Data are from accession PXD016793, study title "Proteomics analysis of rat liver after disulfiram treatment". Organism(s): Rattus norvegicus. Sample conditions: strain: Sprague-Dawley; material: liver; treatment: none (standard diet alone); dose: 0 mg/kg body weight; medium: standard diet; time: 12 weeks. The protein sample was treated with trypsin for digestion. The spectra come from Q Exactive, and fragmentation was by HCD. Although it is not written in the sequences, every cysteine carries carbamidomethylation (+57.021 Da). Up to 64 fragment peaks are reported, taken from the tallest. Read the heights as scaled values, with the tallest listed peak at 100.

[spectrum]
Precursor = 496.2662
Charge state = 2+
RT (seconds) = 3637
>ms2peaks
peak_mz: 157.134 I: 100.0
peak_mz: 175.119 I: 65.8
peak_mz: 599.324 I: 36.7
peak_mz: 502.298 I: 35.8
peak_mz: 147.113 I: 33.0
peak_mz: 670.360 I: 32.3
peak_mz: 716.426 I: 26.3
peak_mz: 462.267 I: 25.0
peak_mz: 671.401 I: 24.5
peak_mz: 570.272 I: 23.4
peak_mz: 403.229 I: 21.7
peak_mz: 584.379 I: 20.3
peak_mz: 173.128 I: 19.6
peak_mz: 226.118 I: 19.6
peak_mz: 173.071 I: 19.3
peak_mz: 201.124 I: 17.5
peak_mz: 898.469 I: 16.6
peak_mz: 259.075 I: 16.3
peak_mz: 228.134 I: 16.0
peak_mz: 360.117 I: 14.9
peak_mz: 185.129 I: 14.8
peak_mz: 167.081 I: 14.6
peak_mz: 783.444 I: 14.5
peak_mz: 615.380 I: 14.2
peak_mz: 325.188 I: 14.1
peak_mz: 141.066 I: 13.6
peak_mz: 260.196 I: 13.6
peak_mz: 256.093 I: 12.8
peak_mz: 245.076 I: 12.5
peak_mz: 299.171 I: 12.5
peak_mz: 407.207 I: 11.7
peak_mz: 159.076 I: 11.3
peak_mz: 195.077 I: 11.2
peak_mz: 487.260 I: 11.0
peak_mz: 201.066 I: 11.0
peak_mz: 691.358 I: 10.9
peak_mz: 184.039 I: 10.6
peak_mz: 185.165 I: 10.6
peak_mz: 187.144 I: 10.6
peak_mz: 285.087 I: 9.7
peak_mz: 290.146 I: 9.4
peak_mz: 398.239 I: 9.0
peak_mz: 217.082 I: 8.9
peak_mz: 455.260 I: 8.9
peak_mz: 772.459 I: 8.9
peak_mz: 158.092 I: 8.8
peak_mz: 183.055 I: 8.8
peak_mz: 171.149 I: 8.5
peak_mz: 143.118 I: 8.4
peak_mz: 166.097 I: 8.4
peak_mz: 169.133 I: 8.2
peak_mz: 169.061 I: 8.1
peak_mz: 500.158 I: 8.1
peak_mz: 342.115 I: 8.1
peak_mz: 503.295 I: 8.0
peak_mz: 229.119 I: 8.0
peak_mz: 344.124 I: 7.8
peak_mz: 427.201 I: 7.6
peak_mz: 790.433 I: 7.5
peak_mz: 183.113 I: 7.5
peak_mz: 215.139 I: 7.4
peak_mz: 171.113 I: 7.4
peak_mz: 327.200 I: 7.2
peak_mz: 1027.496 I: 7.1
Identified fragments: 175.119: y1, 502.298: y4, 716.426: y6, 403.229: y3, 259.075: b2-17, 360.117: b3-17, 615.380: y5, 487.260: precursor-18^2, 290.146: y2, 158.092: y1-17
Rank 1: QM[Oxidation]TLVLDR (99%)
PTMs: oxidation on M2; Chemical formula: C41H74N12O14S; Mass error: +1.0 ppm; Intensity explained: 22%; Backbone bonds with an ion: 6 of 7; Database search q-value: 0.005; Source protein: Triokinase/FMN cyclase (Tkfc, Q4KLZ6); Protein positions: 373-380; Order not fixed by the main ion series: Q1-M2
Probably mixed in: AIGTDEDLAHSSIR (3+), giving 185.129: b2, 462.267: y4, 599.324: y5, 670.360: y6, 783.444: y7, 898.469: y8